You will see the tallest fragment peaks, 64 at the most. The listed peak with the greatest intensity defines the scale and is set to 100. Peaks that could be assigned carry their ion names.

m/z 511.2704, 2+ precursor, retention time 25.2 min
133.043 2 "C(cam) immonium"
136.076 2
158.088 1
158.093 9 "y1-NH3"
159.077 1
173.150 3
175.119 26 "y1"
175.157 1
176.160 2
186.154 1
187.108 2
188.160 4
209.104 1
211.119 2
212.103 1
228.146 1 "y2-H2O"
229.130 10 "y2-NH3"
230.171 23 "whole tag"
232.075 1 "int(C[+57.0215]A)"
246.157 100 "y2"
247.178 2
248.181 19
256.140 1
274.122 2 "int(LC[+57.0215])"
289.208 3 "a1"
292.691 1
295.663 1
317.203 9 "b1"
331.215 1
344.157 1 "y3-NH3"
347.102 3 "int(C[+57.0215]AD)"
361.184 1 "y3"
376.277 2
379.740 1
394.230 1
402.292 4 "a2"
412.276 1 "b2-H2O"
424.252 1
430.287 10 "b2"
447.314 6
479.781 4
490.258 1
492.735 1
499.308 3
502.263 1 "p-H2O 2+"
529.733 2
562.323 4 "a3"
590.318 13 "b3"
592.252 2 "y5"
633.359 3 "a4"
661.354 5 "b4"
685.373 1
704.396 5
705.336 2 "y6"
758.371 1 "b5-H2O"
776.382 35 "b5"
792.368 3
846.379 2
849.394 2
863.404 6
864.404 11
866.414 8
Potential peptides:
#1 [+229.1629]-SLC[+57.0215]ADAR - 99%
PTMs: a TMT 6/10/11-plex tag on the N-terminus and carbamidomethylation on C3; Calculated monoisotopic mass: 1020.5225 Da; Matched intensity: 72%; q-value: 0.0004; From protein: Myelin proteolipid protein (Plp1, P60202); Position in protein: 199-205; Organism: Mus musculus; Precursor neutral mass: 1020.526 Da; Specificity: one end was not made by the enzyme; Residues the ladder does not order: none

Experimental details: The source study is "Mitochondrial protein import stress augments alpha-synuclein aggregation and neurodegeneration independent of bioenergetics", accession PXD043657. The sample analysed here came from Mus musculus. Experimental condition: material: spinal cord, Triton X-100 insoluble fraction; extract: 0.5% Triton X-100 insoluble fraction. The digestion used trypsin. Instrument of acquisition: Orbitrap Fusion Lumos.